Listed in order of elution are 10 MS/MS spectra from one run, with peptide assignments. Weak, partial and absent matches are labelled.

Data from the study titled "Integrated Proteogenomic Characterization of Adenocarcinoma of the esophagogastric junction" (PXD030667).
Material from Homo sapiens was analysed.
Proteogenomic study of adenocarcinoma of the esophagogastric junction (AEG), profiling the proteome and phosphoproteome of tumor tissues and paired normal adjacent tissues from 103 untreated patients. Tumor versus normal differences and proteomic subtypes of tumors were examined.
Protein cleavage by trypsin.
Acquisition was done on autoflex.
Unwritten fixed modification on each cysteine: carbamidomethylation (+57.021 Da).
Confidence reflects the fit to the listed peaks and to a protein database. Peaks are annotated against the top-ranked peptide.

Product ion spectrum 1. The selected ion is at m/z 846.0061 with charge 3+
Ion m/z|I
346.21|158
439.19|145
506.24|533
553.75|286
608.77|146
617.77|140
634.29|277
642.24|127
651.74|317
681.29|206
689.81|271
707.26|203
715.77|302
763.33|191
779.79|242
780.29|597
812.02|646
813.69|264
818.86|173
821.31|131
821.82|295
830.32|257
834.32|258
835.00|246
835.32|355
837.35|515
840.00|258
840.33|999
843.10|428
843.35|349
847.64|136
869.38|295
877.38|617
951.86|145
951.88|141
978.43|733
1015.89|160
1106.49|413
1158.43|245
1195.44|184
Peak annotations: 346.21 -> y3; 506.24 -> y4; 634.29 -> y5; 763.33 -> y6; 877.38 -> y7; 439.19 -> y7^2; 978.43 -> y8; 1106.49 -> y9; 553.75 -> y9^2; 617.77 -> y10^2; 689.81 -> y12^2; 1158.43 -> b10; 651.74 -> b12^2; 715.77 -> b13^2; 779.79 -> b14^2; 830.32 -> b15^2; 951.86 -> b17^2; 1015.89 -> b18^2; 1195.44 -> b21^2; 608.77 -> y10-18^2; 681.29 -> y12-17^2; 707.26 -> b13-17^2; 821.31 -> b15-18^2; 821.82 -> b15-17^2; 840.00 -> precursor-18^3; 840.33 -> precursor-17^3
Top hit: DTTS[+79.9663]DKDDSLGSQQTNEQCAQK
P(correct): 40%
Close rivals: DTTSDKDDS[+79.9663]LGSQQTNEQCAQK [15%]; DTT[+79.9663]SDKDDSLGSQQTNEQCAQK [15%]; DT[+79.9663]TSDKDDSLGSQQTNEQCAQK [15%]
The peaks do not settle the modification site.
Organism: Homo sapiens
Observed mass: 2534.996 Da

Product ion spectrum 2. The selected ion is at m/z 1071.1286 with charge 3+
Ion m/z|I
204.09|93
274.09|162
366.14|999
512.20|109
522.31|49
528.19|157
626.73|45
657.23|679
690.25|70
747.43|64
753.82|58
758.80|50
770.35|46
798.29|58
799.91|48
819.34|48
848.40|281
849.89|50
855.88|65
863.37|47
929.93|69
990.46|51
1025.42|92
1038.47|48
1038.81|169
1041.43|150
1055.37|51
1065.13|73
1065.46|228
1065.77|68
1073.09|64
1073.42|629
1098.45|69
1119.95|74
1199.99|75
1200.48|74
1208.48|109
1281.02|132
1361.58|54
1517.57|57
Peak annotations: 522.31 -> y4; 747.43 -> y6; 848.40 -> y14^2; 929.93 -> y15^2; 626.73 -> b11^2; 758.80 -> b13^2; 1119.95 -> b20-98^2; 1038.47 -> precursor-98^3; 1065.13 -> precursor-18^3; 1065.46 -> precursor-17^3; 1038.81 -> precursor-98^3 isotope
Top hit: EDSSGMHHENQTYPPYS[+79.9663]PQAQPQPIHR
P(correct): 30%
Close rivals: EDSSGMHHENQTYPPY[+79.9663]SPQAQPQPIHR [30%]
The peaks do not settle the modification site.
Observed mass: 3210.364 Da

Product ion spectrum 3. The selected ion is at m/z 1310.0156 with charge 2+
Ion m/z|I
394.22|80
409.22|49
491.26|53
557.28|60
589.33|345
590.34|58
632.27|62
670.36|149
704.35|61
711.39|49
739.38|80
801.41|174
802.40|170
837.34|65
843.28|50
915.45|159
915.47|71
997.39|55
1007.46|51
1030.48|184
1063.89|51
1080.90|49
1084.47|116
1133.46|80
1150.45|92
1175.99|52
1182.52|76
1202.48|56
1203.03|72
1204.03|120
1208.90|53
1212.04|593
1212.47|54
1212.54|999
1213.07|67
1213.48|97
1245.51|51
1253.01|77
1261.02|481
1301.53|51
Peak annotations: 589.33 -> y5; 704.35 -> y6; 801.41 -> y7; 915.45 -> y8; 1030.48 -> y9; 394.22 -> b3; 557.28 -> b4; 670.36 -> b5; 739.38 -> b6-98; 1150.45 -> b9-98; 1261.02 -> precursor-98^2
Top hit: KQHYLS[+79.9663]S[+79.9663]EDEPDDNPDVLDSR
P(correct): 98%
Close rivals: none
Modifications: phosphorylation on S6 and phosphorylation on S7
Share of listed intensity explained: 35%
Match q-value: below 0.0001
Organism: Homo sapiens
Observed mass: 2618.017 Da

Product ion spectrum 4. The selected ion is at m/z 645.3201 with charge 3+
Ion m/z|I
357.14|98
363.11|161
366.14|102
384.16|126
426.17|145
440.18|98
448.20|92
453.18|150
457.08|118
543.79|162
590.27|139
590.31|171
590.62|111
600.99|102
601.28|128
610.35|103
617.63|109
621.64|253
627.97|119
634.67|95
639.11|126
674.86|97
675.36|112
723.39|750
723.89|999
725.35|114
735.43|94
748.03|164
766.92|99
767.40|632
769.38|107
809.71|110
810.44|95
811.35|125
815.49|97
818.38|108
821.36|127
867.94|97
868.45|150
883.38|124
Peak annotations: 674.86 -> y13^2; 723.39 -> y14^2; 766.92 -> y15^2; 810.44 -> y16^2; 675.36 -> y13^2 isotope; 723.89 -> y14^2 isotope
Top hit: EANSSPGLGTPLKS[+79.9663]PSLAK
P(correct): 45%
Close rivals: EANSSPGLGTPLKSPS[+79.9663]LAK [10%]; EANSSPGLGT[+79.9663]PLKSPSLAK [5%]
The peaks do not settle the modification site.
Observed mass: 1932.938 Da

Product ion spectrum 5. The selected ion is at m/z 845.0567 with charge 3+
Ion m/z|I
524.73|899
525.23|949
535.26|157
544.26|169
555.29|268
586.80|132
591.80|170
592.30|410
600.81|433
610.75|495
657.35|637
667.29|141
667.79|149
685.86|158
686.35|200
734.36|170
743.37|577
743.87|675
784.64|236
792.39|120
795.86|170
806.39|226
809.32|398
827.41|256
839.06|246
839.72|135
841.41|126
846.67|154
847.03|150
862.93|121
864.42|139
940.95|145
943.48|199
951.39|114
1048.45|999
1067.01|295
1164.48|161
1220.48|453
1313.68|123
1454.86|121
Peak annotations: 555.29 -> y5; 809.32 -> y7; 951.39 -> y9; 1048.45 -> y10; 524.73 -> y10^2; 1220.48 -> y12; 610.75 -> y12^2; 667.29 -> y13^2; 795.86 -> y16^2; 943.48 -> b8; 544.26 -> b10^2; 600.81 -> b11^2; 1313.68 -> b12; 657.35 -> b12^2; 685.86 -> b13^2; 743.37 -> b14^2; 827.41 -> b16^2; 862.93 -> b17^2; 535.26 -> b10-18^2; 591.80 -> b11-18^2; 592.30 -> b11-17^2; 734.36 -> b14-18^2; 940.95 -> b19-98^2; 839.06 -> precursor-18^3; 525.23 -> y10^2 isotope; 667.79 -> y13^2 isotope; 743.87 -> b14^2 isotope
Top hit: KLCQPQSTGSLLGDPAASS[+79.9663]PPGER
P(correct): 80%
Close rivals: KLCQPQSTGSLLGDPAAS[+79.9663]SPPGER [10%]
The peaks do not settle the modification site.
Organism: Homo sapiens
Observed mass: 2532.148 Da

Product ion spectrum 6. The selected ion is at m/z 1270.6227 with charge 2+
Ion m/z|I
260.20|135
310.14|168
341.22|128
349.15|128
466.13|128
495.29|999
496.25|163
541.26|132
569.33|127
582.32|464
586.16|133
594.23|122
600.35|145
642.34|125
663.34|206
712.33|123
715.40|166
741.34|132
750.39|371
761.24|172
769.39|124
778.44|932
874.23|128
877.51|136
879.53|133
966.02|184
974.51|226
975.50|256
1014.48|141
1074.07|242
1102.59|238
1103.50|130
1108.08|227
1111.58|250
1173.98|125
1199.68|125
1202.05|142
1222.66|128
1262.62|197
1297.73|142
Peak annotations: 341.22 -> y3; 495.29 -> y5; 582.32 -> y6; 778.44 -> y8; 877.51 -> y9; 1199.68 -> y12; 600.35 -> y12^2; 974.51 -> y20^2; 966.02 -> y20-17^2; 1108.08 -> y23-98^2; 663.34 -> b7-98; 750.39 -> b8-98
Top hit: NLS[+79.9663]PTPASPNQGPPPQVPVSPGPPK
P(correct): 50%
Close rivals: NLSPTPAS[+79.9663]PNQGPPPQVPVSPGPPK [20%]; NLSPT[+79.9663]PASPNQGPPPQVPVSPGPPK [20%]
The peaks do not settle the modification site.
Organism: Homo sapiens
Observed mass: 2539.231 Da

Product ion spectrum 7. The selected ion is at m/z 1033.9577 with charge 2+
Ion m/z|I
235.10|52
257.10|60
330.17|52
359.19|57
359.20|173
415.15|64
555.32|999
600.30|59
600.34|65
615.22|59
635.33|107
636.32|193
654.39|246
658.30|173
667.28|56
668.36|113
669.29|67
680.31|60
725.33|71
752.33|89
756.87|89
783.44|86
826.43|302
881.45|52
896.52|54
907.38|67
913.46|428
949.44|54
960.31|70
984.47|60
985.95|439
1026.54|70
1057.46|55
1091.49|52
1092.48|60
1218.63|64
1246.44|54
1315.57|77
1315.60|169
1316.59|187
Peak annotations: 668.36 -> y6; 826.43 -> y8; 1315.60 -> y12; 658.30 -> y12^2; 752.33 -> b7; 1057.46 -> b10-17
Top hit: S[+79.9663]SSTLPVPQPS[+79.9663]SAPPTPTR
P(correct): 30%
Close rivals: SSST[+79.9663]LPVPQPS[+79.9663]SAPPTPTR [10%]; S[+79.9663]SSTLPVPQPSS[+79.9663]APPTPTR [5%]
The peaks do not settle the modification site.
Observed mass: 2065.901 Da

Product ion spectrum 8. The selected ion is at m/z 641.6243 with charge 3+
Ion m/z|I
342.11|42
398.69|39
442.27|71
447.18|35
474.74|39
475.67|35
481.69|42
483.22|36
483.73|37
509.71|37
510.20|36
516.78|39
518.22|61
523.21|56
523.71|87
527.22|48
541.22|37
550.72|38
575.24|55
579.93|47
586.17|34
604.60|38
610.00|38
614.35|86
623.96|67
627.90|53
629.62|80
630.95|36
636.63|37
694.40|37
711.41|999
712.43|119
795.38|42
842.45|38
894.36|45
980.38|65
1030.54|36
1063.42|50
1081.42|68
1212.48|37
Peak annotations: 442.27 -> y4; 614.35 -> y6; 711.41 -> y7; 842.45 -> y8; 1030.54 -> y10; 586.17 -> b4; 342.11 -> b5^2; 447.18 -> b7^2; 980.38 -> b8; 1081.42 -> b9; 541.22 -> b9^2; 1212.48 -> b10; 694.40 -> y7-17; 795.38 -> b7-98; 481.69 -> b8-18^2; 1063.42 -> b9-18
Top hit: RM[+15.9949]S[+79.9663]DPPLSTMPTAPGLR
P(correct): 99%
Close rivals: none
Modifications: oxidation on M2 and phosphorylation on S3
Share of listed intensity explained: 59%
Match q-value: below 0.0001
Organism: Homo sapiens
Observed mass: 1921.851 Da

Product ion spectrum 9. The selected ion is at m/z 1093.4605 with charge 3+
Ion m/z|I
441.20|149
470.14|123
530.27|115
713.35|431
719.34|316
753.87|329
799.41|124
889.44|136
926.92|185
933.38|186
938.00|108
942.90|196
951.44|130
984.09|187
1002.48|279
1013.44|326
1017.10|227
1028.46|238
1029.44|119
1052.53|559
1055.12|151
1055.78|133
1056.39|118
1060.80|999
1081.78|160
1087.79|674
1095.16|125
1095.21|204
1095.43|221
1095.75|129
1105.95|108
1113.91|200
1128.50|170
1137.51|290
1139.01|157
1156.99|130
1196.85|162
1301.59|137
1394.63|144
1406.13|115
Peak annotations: 713.35 -> y6; 1052.53 -> y9; 753.87 -> y13^2; 951.44 -> y17^2; 1056.39 -> b19^2; 1113.91 -> b20^2; 942.90 -> b18-98^2; 1060.80 -> precursor-98^3; 1087.79 -> precursor-17^3
Top hit: TEAS[+79.9663]PESMLS[+79.9663]PSHGSNPIEDPLEAETQHK
P(correct): 40%
Close rivals: T[+79.9663]EASPESMLS[+79.9663]PSHGSNPIEDPLEAETQHK [10%]; TEAS[+79.9663]PES[+79.9663]MLSPSHGSNPIEDPLEAETQHK [5%]; T[+79.9663]EAS[+79.9663]PESMLSPSHGSNPIEDPLEAETQHK [5%]
The peaks do not settle the modification site.
Observed mass: 3277.360 Da

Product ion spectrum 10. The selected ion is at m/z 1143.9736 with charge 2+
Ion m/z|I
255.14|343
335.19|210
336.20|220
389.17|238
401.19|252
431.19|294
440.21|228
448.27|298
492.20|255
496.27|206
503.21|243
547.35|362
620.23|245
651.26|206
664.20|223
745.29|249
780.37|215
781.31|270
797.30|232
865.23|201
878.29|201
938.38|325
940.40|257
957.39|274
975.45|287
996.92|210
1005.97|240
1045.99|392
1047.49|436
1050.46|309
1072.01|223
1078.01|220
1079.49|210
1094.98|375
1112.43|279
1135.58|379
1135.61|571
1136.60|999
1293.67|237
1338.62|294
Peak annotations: 448.27 -> y4; 547.35 -> y5; 1135.61 -> y11; 1293.67 -> y13; 503.21 -> b6; 865.23 -> b8; 1094.98 -> precursor-98^2
Top hit: AASADST[+79.9663]T[+79.9663]EGTPADGFTVLSTK
P(correct): 20%
Close rivals: AAS[+79.9663]ADS[+79.9663]TTEGTPADGFTVLSTK [15%]; AASADS[+79.9663]T[+79.9663]TEGTPADGFTVLSTK [10%]; AAS[+79.9663]ADST[+79.9663]TEGTPADGFTVLSTK [10%]
The peaks do not settle the modification site.
Observed mass: 2285.933 Da